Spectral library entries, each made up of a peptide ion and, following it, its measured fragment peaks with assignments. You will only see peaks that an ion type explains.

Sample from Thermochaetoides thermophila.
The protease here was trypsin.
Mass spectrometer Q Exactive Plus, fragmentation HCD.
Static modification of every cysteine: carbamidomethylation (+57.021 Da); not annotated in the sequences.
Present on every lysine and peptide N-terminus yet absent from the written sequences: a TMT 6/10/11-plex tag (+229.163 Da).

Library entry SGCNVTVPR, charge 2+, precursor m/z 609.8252
112.086,13.1 immonium R-17
158.092,7.7 y1-17
175.119,30.0 y1
230.169,73.4 intact tag
255.144,79.5 y2-17
272.171,48.3 y2
289.206,8.5 a1
317.200,14.3 b1
371.239,8.9 y3
374.222,12.5 b2
472.285,11.5 y4
534.252,10.0 b3
600.818,38.8 p-18^2
620.300,7.8 a4
648.295,46.5 b4
685.398,12.2 y6
719.365,13.7 a5
747.362,41.9 b5
820.417,8.6 a6
830.401,41.0 b6-18
845.423,8.8 y7
848.412,100.0 b6
902.449,40.2 y8
919.487,15.1 a7
929.468,27.1 b7-18
947.478,68.2 b7
Probability correct: 99%